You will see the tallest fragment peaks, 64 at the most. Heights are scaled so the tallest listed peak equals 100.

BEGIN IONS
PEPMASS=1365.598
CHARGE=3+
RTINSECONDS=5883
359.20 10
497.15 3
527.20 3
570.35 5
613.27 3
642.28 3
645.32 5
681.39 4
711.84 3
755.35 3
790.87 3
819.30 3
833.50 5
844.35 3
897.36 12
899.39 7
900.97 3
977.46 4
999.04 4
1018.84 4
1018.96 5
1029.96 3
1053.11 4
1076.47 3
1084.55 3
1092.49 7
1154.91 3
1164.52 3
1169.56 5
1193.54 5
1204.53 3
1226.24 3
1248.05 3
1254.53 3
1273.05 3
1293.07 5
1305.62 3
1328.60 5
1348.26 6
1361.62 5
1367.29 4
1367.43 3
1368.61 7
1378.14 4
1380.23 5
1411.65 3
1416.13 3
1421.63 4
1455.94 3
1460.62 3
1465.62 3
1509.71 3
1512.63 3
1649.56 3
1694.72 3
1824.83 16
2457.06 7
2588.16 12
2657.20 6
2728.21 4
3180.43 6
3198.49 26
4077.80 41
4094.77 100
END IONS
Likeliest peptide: M[Oxidation]YTDIQEPM[Oxidation]LNAAQEQFGGNPFASVGSSSSSGEGTQPSR - 90%
Formula: C170H260N48O66S2 | Explained intensity: 49% | Backbone bonds with an ion: 12 of 38 | Source protein: Ubiquilin-2 (UBQLN2, Q9UHD9) | Protein positions: 271-309 | Neutral mass: 4093.772 Da | Order not shown by the fragments: M1-E7, P8-L10, N11-A12, Q16-N20, P21-F22, V25-S28, S29-Q36, P37-R39
Marked peaks:
359.20: y3
711.84: y15++
755.35: y16++
790.87: y17++
897.36: b7
1092.49: y11
1164.52: y24++
1254.53: b10
1293.07: y26++
1328.60: y27++
1421.63: b12-H2O
1824.83: y19
2457.06: y25
3180.43: y32-H2O
3198.49: y32
4094.77: parent

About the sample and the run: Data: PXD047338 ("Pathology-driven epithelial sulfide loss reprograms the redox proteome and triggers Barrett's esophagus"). Source species: Homo sapiens. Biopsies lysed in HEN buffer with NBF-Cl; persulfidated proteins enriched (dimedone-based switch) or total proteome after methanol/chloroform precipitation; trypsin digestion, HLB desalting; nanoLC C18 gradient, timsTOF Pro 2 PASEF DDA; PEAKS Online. Conditions of this sample: material: esophageal biopsy. Proteolysis was carried out with trypsin. What were the spectra measured on? timsTOF Pro 2.